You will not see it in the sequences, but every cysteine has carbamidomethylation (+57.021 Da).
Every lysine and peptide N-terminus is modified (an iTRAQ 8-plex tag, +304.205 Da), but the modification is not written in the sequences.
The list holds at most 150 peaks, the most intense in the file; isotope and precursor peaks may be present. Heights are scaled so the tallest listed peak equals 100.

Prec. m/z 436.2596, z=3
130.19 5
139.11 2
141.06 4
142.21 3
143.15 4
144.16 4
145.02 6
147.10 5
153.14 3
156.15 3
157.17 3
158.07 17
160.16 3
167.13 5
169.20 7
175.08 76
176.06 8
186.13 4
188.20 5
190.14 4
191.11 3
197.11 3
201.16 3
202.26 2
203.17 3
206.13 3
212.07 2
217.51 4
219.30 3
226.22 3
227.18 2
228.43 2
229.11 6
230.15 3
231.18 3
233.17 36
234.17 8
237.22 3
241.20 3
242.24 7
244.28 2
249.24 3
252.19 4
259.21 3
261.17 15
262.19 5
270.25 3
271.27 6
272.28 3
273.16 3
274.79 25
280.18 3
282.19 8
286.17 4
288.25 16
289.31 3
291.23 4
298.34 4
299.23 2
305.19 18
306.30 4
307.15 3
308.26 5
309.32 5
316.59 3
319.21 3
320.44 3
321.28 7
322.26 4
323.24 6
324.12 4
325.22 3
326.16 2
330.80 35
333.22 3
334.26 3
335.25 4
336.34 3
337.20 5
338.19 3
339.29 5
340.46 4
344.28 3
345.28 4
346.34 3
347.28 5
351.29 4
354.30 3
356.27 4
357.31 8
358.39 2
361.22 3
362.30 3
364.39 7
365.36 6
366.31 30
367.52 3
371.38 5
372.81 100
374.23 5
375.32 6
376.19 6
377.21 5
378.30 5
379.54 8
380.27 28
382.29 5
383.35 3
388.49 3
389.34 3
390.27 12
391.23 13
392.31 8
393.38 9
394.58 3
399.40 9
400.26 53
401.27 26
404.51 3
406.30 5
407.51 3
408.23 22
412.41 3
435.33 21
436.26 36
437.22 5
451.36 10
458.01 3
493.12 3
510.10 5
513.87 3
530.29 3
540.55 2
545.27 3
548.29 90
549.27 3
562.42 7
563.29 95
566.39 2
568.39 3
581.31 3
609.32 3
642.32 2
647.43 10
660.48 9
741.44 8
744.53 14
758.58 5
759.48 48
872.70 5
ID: EEPVLFLR (99%)
Modified residues: only the fixed ones | Formula: C54[13C]7H99N14[15N]O16 | Theoretical neutral mass: 1305.7599 Da | Error: -2.3 ppm | Intensity explained: 42% | Cleavages seen: 5 of 7 | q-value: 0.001 | Residues whose order the peaks leave open: E1-E2, L5-F6
Assignments:
175.08,y_1+
288.25,y_2+
548.29,y_4+
274.79,y_4++
647.43,y_5+
744.53,y_6+
372.81,y_6++
563.29,b_2+
660.48,b_3+
330.80,b_3++
759.48,b_4+
380.27,b_4++
158.07,y_1-NH3+
549.27,y_4+ isotope

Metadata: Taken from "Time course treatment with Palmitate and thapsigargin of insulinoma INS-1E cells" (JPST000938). The origin of the sample is Rattus rattus. Sample details: material: INS-1E insulinoma cells; strain: INS-1E. Peptides were generated by digestion with trypsin. MS instrument: LTQ Orbitrap Velos | fragmentation: CID. Expect fragment mass errors of up to 0.5 m/z.